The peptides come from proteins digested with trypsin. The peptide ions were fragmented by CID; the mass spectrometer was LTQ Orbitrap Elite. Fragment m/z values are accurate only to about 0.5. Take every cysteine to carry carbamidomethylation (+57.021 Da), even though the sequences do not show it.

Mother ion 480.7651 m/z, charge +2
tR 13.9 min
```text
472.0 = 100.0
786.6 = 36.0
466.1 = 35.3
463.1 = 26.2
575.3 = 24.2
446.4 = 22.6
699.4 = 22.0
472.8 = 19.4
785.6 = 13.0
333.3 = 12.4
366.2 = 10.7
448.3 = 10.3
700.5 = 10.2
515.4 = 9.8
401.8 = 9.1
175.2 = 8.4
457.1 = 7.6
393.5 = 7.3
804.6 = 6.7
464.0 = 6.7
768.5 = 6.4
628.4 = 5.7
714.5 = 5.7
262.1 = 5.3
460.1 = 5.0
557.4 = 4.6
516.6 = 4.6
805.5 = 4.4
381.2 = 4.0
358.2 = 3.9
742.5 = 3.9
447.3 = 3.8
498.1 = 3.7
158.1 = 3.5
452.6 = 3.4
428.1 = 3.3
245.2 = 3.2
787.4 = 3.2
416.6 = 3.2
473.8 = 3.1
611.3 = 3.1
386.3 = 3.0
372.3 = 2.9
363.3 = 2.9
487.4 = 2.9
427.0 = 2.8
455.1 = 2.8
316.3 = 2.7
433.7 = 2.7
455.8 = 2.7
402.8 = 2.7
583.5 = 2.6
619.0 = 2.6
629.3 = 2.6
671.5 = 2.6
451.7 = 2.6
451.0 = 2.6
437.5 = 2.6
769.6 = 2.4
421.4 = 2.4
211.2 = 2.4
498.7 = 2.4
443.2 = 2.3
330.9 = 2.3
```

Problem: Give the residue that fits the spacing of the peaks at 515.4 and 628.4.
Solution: The residue matching the gap of 113.0 is leucine or isoleucine (L/I), residue mass 113.1.

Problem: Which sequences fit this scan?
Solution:
- SAARELASR | very high, 99%

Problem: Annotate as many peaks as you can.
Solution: 175.2 = y1, 262.1 = y2, 333.3 = y3, 446.4 = y4, 575.3 = y5, 366.2 = y6^2, 401.8 = y7^2, 386.3 = b4, 515.4 = b5, 628.4 = b6, 699.4 = b7, 786.6 = b8, 158.1 = y1-17, 245.2 = y2-17, 316.3 = y3-17, 557.4 = y5-18, 714.5 = y6-17, 785.6 = y7-17, 611.3 = b6-17, 768.5 = b8-18, 472.0 = prec-18^2, 447.3 = y4 13C, 629.3 = b6 13C, 700.5 = b7 13C, 787.4 = b8 13C

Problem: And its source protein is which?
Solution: 3-oxoacyl-[acyl-carrier-protein] reductase FabG (fabG, P0A0H9), residues 167 to 175.

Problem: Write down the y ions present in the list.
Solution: y1, y2, y3, y4, y5, y6 and y7.

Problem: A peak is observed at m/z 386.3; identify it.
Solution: The ion b4 gives the peak at m/z 386.3; it corresponds to the first 4 residues (SAAR), charge 1+.